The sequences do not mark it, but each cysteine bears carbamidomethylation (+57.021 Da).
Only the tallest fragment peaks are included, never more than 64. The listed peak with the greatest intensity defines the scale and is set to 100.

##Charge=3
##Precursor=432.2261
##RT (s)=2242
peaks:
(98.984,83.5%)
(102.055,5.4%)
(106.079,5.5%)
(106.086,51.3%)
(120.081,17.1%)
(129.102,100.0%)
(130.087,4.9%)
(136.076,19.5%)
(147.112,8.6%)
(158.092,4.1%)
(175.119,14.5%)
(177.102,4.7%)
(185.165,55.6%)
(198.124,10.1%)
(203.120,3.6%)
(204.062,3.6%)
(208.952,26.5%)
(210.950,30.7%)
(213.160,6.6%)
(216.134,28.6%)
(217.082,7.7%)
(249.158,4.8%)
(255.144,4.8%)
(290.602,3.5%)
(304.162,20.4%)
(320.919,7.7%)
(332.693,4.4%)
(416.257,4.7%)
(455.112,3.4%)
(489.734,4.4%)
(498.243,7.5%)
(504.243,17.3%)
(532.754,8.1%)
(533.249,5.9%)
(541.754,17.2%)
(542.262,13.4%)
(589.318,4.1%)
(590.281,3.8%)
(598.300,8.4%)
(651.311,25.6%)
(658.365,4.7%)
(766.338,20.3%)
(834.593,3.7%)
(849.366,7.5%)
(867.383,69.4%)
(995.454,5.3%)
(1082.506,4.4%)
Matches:
* VISKTDFAEER - 99%
Elemental formula: C56H91N15O20
Monoisotopic mass: 1293.6565 Da
Mass error: -0.0 ppm
Cleavages seen: 9 of 10
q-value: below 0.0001
Neutral mass: 1293.656 Da
Identified fragments: 175.119 [y1] | 304.162 [y2] | 504.243 [y4] | 651.311 [y5] | 766.338 [y6] | 867.383 [y7] | 498.243 [y8++] | 1082.506 [y9] | 541.754 [y9++] | 598.300 [y10++] | 213.160 [b2] | 158.092 [y1-NH3] | 849.366 [y7-H2O] | 489.734 [y8-NH3++] | 532.754 [y9-H2O++] | 533.249 [y9-NH3++] | 185.165 [a2] | 198.124 [internal-SK-H2O] | 216.134 [internal-SK] | 217.082 [internal-TD] | 102.055 [immonium E] | 120.081 [immonium F]

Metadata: The sample was obtained from Bacillus atrophaeus ATCC 9372. Sample details: strain: ATCC 9372; material: spores; extract: SDS-PAGE single band, trypsin digest. The digesting enzyme was trypsin. Mass spectrometer: Q Exactive HF.